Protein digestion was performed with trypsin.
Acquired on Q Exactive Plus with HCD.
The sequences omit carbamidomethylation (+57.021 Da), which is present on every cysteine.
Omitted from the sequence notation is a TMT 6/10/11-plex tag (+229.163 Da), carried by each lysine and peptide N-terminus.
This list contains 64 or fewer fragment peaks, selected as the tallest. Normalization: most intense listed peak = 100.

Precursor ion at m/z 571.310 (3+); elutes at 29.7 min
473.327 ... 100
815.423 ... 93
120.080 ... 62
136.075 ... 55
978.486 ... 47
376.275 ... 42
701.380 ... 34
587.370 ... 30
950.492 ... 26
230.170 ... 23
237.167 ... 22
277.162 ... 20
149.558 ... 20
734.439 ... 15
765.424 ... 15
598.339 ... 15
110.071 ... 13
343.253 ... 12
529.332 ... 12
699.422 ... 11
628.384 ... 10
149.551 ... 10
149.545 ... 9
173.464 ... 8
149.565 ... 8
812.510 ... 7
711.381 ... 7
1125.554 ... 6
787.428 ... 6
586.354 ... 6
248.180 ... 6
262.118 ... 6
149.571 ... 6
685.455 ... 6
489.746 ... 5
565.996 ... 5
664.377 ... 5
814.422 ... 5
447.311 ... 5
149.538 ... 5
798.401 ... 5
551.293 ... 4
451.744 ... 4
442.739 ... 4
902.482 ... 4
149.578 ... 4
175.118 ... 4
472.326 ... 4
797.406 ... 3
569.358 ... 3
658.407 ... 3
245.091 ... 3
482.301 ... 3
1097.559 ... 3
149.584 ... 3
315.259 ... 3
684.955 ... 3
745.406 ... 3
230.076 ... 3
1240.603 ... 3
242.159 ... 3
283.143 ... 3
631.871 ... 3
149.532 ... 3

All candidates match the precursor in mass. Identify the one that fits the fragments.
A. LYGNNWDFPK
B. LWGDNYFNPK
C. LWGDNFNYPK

Best fit: B
b and y ions that find a matching peak: 4 for A, 12 for B and 8 for C.

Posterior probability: 99%
Fragment ions:
m/z 120.080: F immonium
m/z 136.075: Y immonium
m/z 230.076: internal DN
m/z 230.170: tag ion
m/z 237.167: y(2)^2
m/z 262.118: internal FN
m/z 315.259: a(1)
m/z 343.253: b(1)
m/z 376.275: y(1)
m/z 473.327: y(2)
m/z 529.332: b(2)
m/z 569.358: y(3)-18
m/z 586.354: b(3)
m/z 587.370: y(3)
m/z 701.380: b(4)
m/z 734.439: y(4)
m/z 787.428: a(5)
m/z 797.406: b(5)-18
m/z 798.401: b(5)-17
m/z 815.423: b(5)
m/z 950.492: a(6)
m/z 978.486: b(6)
m/z 1097.559: a(7)
m/z 1125.554: b(7)